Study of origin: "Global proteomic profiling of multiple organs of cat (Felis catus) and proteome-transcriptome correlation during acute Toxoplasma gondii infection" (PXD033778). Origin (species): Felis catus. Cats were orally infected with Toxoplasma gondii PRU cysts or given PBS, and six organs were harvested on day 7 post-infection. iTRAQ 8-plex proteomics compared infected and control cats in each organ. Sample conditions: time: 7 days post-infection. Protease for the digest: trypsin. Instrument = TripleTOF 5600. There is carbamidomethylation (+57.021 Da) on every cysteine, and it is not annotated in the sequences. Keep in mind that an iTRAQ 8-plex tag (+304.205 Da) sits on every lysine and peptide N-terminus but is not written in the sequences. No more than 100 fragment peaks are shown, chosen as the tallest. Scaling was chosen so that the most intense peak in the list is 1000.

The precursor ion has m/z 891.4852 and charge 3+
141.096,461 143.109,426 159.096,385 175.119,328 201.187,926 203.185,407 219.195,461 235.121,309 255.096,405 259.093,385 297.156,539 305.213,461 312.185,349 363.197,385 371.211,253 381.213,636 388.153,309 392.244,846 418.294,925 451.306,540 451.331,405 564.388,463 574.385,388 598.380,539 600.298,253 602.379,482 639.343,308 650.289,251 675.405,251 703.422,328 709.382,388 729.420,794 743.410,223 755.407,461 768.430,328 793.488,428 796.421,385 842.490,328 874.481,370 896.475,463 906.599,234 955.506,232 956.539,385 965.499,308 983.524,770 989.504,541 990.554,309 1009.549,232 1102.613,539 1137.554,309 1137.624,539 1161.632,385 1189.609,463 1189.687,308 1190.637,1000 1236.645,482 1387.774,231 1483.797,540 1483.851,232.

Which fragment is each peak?
451.306 y1 +K; 598.380 y2 +F; 729.420 y3 +M; 956.539 y5 +NL; 1190.637 y7 +SF; 1483.851 y10 +PPV; 842.490 y12^2 +LS; 392.244 b1 +S; 602.379 b3 +PI; 703.422 b4 +T; 874.481 b6 +GN; 989.504 b7 +D; 1102.613 b8 +L; 1189.609 b9 +S; 574.385 a3; 1161.632 a9; 381.213 int(SPPV)

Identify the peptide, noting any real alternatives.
{"SPITGNDLSPPVSFNLMFK": "near certain, 99%"}

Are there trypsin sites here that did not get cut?
None present.

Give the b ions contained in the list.
b1, b3, b4, b6, b7, b8 and b9.